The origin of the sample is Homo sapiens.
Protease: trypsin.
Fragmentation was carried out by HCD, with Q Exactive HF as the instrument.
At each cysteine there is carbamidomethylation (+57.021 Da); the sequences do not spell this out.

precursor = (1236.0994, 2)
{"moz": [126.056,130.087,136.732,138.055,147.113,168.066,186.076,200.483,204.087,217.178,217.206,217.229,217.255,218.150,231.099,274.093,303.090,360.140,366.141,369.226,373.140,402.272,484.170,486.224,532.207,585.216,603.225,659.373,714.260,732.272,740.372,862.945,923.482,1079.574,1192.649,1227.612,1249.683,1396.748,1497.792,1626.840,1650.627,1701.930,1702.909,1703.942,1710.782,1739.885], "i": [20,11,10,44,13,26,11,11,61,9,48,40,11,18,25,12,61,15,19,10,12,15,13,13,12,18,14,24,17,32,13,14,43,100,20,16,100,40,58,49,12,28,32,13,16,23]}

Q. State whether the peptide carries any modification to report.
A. No, there is none to report.

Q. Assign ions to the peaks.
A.
- 147.113: y1+ +K
- 218.150: y2+ +A
- 402.272: y4+ +AL
- 659.373: y6+ +EQ
- 923.482: y8+ +TY
- 1079.574: y10+ +GV
- 1192.649: y11+ +L
- 1249.683: y12+ +G
- 1396.748: y13+ +F
- 1497.792: y14+ +T
- 1626.840: y15+ +E
- 231.099: b2+ +TE
- 360.140: b3+ +E
- 603.225: b6+ +AGD
- 732.272: b7+ +E
- 130.087: y1-NH3+
- 585.216: b6-H2O+
- 714.260: b7-H2O+

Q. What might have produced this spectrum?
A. TEEAGDEIETFGLGVTYEQALAK [almost certain]